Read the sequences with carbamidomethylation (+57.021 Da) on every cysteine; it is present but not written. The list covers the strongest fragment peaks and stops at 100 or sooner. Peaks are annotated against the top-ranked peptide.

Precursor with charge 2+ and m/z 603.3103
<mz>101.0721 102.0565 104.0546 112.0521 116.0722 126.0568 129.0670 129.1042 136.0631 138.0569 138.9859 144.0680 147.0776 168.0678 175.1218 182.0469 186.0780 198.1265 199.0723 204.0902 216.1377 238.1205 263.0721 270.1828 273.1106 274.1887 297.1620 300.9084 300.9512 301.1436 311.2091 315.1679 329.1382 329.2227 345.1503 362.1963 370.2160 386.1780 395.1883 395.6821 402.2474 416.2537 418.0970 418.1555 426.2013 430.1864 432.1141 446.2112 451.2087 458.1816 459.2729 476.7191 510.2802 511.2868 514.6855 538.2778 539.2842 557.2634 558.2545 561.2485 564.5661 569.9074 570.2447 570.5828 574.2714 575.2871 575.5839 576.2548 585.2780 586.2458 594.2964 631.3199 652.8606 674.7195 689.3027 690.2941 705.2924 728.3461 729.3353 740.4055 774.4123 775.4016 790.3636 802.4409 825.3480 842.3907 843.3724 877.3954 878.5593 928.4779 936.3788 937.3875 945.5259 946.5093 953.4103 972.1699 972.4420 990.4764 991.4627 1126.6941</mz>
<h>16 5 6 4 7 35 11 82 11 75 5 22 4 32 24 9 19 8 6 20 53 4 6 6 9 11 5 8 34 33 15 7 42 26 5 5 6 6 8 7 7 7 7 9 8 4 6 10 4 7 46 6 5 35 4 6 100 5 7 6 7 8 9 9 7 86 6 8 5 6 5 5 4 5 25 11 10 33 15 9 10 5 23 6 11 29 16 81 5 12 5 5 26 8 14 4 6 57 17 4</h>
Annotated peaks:
immonium E	102.0565
y1+	175.1218
b2-H2O+	198.1265
b2+	216.1377
b3-H2O+	311.2091
b3+	329.2227
y7++	395.6821
b4+	416.2537
y8-H2O++	430.1864
y4+	561.2485
prec-H2O++	594.2964
b8+	774.4123
y7+	790.3636
y8+	877.3954
y9+	990.4764
Top hit: SKISGTAECPR
Est. probability: 99%
Lower-ranked matches: n/a
Chemical formula: C48H84N16O18S; Monoisotopic mass: 1204.5870 Da; Mass error: +15.8 ppm; Share of listed intensity explained: 21%; Bonds covered: 6 of 10; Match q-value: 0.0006; Observed mass: 1204.606 Da

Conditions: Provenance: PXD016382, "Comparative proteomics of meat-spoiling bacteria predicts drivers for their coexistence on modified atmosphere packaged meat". Sample conditions: material: bacterial cells; medium: meat simulation medium; time: exponential growth phase. Proteolytic enzyme: trypsin. Spectra were recorded on Q Exactive HF-X using HCD fragmentation.